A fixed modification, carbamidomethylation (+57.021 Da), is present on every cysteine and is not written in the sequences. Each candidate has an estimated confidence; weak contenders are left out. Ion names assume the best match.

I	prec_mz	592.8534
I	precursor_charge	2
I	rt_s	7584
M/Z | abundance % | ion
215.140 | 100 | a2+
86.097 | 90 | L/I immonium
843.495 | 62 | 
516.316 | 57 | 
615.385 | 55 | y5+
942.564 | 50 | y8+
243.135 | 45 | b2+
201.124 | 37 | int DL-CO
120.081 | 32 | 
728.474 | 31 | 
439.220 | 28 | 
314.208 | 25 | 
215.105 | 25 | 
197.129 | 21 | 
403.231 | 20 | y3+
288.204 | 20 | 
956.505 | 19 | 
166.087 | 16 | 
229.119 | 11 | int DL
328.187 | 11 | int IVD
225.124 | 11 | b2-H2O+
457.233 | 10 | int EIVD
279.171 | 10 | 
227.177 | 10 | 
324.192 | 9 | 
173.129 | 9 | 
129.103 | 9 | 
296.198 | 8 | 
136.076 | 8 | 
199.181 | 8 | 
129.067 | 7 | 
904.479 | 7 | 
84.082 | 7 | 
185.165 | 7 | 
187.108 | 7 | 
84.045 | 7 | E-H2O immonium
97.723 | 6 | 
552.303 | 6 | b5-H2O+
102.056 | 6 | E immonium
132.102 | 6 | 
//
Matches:
1) LEIVDLVLDR, 65%
2) LEVIDLVLDR, 20%

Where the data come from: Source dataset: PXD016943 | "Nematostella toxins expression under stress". This sample is of Nematostella vectensis origin. Three female polyps per tube frozen in liquid nitrogen, lysed in 8 M urea/400 mM ammonium bicarbonate, centrifuged, BCA assay; 10 µg protein analysed by LC-MS/MS on Q Exactive Plus, label-free quantification, technical triplicates. Sample details: material: whole polyps (3 females pooled); strain: North Carolina population; treatment: control (20 °C, normal conditions). Digestion: trypsin. How were the ions fragmented? By HCD.